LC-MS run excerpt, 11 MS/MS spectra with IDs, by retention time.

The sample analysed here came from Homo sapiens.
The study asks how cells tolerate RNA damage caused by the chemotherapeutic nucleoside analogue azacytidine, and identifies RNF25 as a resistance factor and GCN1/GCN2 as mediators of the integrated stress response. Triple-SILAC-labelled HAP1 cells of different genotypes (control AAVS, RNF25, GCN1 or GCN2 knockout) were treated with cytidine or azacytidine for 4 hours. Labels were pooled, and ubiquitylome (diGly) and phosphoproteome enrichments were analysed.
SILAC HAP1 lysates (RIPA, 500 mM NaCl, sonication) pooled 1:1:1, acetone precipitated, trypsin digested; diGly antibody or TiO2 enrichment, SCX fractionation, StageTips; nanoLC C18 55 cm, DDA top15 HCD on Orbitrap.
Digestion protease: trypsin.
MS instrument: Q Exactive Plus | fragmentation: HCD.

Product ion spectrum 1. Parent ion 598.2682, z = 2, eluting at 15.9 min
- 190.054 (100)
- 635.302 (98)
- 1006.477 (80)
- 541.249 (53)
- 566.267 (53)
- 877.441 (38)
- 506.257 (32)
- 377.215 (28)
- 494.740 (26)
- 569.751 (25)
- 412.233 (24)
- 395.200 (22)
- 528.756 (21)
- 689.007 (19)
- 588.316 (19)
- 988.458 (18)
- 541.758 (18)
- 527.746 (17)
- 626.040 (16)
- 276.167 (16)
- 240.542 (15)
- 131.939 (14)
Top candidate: (+42.01)-M(+15.99)EK(+114.04)EETTR
Certainty: confident, 99%
Runners-up: nothing close
Mods: acetylation on the N-terminus, oxidation on M1 and a diglycine remnant of ubiquitin on K3
Molecular formula: C46H78N14O21S
Neutral mass: 1194.522 Da
Identified fragments:
mz,ion
276.17,y2
377.22,y3
506.26,y4
635.30,y5
877.44,y6
1006.48,y7
190.05,b1
494.74,y7-H2O^2+
566.27,parent-CH4SO^2+

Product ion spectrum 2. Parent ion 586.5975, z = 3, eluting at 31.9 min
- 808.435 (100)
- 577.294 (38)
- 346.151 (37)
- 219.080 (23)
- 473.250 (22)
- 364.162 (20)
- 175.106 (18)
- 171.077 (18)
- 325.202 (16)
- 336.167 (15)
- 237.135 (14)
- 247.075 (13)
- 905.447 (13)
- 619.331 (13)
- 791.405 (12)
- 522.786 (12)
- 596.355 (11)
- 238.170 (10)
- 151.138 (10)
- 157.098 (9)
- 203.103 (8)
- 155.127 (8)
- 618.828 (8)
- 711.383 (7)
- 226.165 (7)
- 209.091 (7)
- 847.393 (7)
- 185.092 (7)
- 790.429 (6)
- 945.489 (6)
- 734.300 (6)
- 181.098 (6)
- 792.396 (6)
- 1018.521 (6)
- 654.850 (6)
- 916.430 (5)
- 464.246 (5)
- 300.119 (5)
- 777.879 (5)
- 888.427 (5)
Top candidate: DMYNDTLNGSTEK(+114.04)R
Certainty: probable, 90%
Runners-up: nothing close
Mods: a diglycine remnant of ubiquitin on K13
Molecular formula: C70H112N22O29S
Neutral mass: 1756.771 Da
Identified fragments:
mz,ion
791.41,y6
905.45,y7
1018.52,y8
247.08,b2
888.43,y7-NH3
219.08,a2

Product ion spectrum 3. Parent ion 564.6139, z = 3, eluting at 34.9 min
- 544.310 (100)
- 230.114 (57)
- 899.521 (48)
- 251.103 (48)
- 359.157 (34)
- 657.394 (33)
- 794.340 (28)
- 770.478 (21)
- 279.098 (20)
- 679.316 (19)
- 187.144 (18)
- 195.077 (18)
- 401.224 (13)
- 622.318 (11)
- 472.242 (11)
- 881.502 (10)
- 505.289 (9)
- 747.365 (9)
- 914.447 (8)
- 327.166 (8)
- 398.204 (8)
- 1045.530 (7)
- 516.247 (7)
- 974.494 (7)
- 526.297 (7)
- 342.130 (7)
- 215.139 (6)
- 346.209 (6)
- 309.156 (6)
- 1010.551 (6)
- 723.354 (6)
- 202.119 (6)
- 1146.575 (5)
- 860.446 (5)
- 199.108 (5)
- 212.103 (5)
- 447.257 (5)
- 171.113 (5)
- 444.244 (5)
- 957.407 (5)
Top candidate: DYVAPTANLDQK(+114.04)DK
Certainty: probable, 90%
Runners-up: DYVAPTANLDQKDK(+114.04) (unlikely, 10%)
These differ only in where the modification sits.
Mods: a diglycine remnant of ubiquitin on K12
Molecular formula: C72H114N20O27
Neutral mass: 1690.820 Da
Identified fragments (best match):
mz,ion
747.37,y5
860.45,y6
974.49,y7
1045.53,y8
1146.58,y9
622.32,y10^2+
279.10,b2
251.10,a2
Probably co-isolated: TQEIIPTQAK, charge 2, m/z 564.82; its peaks: b2 230.11, y3 346.21, b3 359.16, y4 447.26, b4 472.24, y5 544.31, y6 657.39, y7 770.48, y8 899.52

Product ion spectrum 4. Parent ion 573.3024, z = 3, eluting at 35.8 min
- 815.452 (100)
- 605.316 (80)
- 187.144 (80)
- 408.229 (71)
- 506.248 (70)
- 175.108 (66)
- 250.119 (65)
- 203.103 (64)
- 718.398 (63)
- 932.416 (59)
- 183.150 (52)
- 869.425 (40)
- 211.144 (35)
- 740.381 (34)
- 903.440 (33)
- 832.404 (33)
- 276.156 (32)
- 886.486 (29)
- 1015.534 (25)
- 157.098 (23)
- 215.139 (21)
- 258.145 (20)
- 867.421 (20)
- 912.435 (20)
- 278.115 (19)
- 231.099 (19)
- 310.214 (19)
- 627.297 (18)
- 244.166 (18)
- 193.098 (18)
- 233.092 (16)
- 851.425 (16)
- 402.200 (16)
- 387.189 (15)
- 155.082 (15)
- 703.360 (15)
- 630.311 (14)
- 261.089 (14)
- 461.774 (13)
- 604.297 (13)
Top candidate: TTGDKTVEAPLVTEEK
Certainty: confident, 99%
Runners-up: nothing close
Mods: none
Molecular formula: C73H124N18O29
Neutral mass: 1716.885 Da
Identified fragments:
mz,ion
276.16,y2
506.25,y4
605.32,y5
718.40,y6
815.45,y7
408.23,y7^2+
886.49,y8
1015.53,y9
203.10,b2
604.30,b6
703.36,b7
832.40,b8
903.44,b9
258.15,y2-H2O
387.19,y3-H2O
175.11,a2
183.15,internal PL-CO
211.14,internal PL
231.10,internal TE
310.21,internal PLV
402.20,internal TGDK

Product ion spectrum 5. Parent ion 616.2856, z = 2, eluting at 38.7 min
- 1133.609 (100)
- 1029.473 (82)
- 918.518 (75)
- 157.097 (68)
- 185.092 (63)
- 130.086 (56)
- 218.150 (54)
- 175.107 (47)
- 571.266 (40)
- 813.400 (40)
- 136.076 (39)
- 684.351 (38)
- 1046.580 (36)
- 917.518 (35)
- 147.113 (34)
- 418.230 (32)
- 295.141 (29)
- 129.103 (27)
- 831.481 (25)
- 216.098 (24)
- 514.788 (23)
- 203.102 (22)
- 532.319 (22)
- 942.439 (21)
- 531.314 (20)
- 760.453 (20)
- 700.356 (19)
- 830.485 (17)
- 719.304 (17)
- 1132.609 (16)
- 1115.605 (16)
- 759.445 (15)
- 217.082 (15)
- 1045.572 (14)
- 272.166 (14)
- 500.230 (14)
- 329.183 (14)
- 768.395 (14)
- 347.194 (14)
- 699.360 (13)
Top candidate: TTSEELAC[+125.0477]PR
Certainty: probable, 90%
Runners-up: nothing close
Neutral mass: 1230.557 Da
Identified fragments:
mz,ion
500.23,y3
571.27,y4
684.35,y5
813.40,y6
942.44,y7
1029.47,y8
203.10,b2
185.09,b2-H2O
175.11,a2

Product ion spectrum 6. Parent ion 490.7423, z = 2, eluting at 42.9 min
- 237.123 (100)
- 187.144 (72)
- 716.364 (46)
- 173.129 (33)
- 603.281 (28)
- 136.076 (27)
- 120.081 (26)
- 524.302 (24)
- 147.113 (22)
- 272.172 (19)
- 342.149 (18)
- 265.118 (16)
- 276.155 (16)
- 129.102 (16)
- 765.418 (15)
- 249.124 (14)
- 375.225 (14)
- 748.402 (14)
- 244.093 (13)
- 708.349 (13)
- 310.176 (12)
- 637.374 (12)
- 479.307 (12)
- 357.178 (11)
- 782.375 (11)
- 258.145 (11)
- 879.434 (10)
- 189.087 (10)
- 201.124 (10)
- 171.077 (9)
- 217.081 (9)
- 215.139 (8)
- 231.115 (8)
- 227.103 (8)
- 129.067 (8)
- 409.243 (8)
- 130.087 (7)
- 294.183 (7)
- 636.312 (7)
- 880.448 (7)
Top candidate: TYIC[+125.0477]VEK
Certainty: probable, 90%
Runners-up: nothing close
Neutral mass: 979.470 Da
Identified fragments:
mz,ion
147.11,y1
276.16,y2
375.23,y3
603.28,y4
716.36,y5
879.43,y6
265.12,b2
129.10,y1-H2O
130.09,y1-NH3
258.15,y2-H2O
237.12,a2
342.15,internal IC[+125.0477]
136.08,immonium Y

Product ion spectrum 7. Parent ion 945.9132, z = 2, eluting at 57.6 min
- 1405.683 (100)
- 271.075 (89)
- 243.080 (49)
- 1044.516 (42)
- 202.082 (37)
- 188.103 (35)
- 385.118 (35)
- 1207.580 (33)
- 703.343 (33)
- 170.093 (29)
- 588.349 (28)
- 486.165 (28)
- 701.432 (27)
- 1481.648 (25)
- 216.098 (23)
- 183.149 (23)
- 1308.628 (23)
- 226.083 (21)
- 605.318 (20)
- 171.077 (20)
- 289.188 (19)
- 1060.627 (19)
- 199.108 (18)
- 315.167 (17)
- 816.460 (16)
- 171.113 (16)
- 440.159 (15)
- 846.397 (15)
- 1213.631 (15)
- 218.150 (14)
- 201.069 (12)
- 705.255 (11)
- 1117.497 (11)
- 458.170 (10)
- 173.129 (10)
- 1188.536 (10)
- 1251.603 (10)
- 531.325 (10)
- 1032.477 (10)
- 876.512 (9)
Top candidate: [+42.0106]-C[+125.0477]NTPTYC[+125.0477]DLGK[+114.0429]AAK
Certainty: probable, 90%
Runners-up: nothing close
Neutral mass: 1889.812 Da
Identified fragments:
mz,ion
218.15,y2
289.19,y3
531.33,y4
588.35,y5
701.43,y6
816.46,y7
1044.52,y8
1207.58,y9
1308.63,y10
1405.68,y11
703.34,y11^2+
271.08,b1
385.12,b2
486.17,b3
243.08,a1
458.17,a3
171.11,internal LG
188.10,internal NT-CO
199.11,internal TP
216.10,internal NT
705.26,internal PTYC[+125.0477]D

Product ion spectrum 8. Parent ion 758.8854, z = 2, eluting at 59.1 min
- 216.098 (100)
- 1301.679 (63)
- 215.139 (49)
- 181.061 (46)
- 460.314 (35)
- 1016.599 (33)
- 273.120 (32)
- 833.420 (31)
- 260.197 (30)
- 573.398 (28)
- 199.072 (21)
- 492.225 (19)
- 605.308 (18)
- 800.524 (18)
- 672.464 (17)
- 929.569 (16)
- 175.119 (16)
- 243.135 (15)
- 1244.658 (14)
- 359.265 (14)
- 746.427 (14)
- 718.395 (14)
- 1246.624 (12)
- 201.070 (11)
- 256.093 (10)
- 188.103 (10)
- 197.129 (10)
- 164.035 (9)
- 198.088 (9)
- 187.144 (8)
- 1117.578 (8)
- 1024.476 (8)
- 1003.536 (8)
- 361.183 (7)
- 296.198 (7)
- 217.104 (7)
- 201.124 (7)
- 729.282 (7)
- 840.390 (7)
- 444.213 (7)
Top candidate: SQGC[+125.0477]SEQVLTVLK
Certainty: probable, 90%
Runners-up: nothing close
Neutral mass: 1515.756 Da
Identified fragments:
mz,ion
260.20,y2
359.27,y3
460.31,y4
573.40,y5
672.46,y6
800.52,y7
929.57,y8
1016.60,y9
1244.66,y10
1301.68,y11
216.10,b2
273.12,b3
198.09,b2-H2O
199.07,b2-NH3
256.09,b3-NH3
188.10,a2
187.14,internal LT-CO
197.13,internal LT-H2O
201.12,internal TV
215.14,internal LT

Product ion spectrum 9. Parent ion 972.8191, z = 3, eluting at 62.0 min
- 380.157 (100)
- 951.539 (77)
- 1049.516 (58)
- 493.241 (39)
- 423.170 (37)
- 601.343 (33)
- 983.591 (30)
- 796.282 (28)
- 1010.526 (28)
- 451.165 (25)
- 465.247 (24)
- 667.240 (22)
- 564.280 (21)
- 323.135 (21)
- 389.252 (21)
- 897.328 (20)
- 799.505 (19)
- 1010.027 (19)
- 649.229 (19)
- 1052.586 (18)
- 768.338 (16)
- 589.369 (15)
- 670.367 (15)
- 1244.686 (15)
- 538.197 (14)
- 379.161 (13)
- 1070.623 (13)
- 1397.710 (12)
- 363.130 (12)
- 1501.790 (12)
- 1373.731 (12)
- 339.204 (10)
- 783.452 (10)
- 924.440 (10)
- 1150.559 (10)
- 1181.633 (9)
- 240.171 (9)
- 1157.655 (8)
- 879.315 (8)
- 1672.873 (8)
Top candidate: (-17.03)-QNPGLAYGNPYSGIQESSSPSPLSIK(+114.04)K
Certainty: probable, 95%
Runners-up: nothing close
Mods: cyclisation to pyroglutamate on the N-terminus and a diglycine remnant of ubiquitin on K26
Molecular formula: C128H198N34O44
Neutral mass: 2915.435 Da
Identified fragments:
mz,ion
389.25,y2
589.37,y4
799.51,y6
983.59,y8
1070.62,y9
1157.66,y10
1244.69,y11
1373.73,y12
1501.79,y13
1010.03,y18^2+
323.14,b3
380.16,b4
493.24,b5
564.28,b6
363.13,b4-NH3
465.25,a5
339.20,internal PGLA
1010.53,y18^2+ isotope

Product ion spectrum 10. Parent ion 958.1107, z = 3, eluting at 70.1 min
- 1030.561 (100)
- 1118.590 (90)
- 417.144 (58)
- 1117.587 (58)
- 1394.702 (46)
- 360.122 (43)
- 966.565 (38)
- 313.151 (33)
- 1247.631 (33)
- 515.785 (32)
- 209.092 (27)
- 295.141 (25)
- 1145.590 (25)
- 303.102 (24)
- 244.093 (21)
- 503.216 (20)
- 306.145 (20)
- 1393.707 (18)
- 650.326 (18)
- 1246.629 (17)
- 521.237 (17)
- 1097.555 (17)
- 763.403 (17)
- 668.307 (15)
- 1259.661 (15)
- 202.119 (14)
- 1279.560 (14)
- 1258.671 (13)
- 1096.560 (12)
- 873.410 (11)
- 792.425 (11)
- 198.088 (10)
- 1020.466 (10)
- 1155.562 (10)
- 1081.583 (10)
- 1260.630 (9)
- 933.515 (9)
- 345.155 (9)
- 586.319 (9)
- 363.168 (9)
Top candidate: (+42.01)-MEGGFGSDFGGSGSGK(+114.04)LDPGLIM(+15.99)EQVK
Certainty: probable, 90%
Runners-up: nothing close
Mods: acetylation on the N-terminus, a diglycine remnant of ubiquitin on K16 and oxidation on M23
Molecular formula: C122H190N32O44S2
Neutral mass: 2871.310 Da
Identified fragments:
mz,ion
763.40,y6
933.52,y8
1030.56,y9
515.79,y9^2+
1145.59,y10
1258.67,y11
303.10,b2
360.12,b3
417.14,b4
586.32,y5-CH4SO
966.57,y9-CH4SO
1081.58,y10-CH4SO
244.09,internal EGG

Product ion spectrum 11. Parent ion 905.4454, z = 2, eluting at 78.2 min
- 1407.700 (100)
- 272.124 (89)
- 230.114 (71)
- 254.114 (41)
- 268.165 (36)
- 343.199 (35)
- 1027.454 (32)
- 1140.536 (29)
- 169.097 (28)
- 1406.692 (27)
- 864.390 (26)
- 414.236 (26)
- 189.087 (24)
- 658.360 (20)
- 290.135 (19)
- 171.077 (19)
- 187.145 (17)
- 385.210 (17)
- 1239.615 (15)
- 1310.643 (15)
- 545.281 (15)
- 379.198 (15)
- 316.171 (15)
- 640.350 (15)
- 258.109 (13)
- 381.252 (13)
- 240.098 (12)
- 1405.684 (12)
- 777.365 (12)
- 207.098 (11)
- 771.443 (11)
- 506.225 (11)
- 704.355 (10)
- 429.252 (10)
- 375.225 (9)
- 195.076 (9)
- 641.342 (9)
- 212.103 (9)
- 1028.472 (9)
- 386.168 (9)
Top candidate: TQLAMLLFEQEQGNST
Certainty: probable, 90%
Runners-up: nothing close
Mods: none
Molecular formula: C77H124N20O28S
Neutral mass: 1808.876 Da
Identified fragments:
mz,ion
207.10,y2
506.23,y5
230.11,b2
343.20,b3
414.24,b4
545.28,b5
658.36,b6
771.44,b7
189.09,y2-H2O
212.10,b2-H2O
640.35,b6-H2O
641.34,b6-NH3
316.17,internal LAM
386.17,internal QEQ
429.25,internal LAML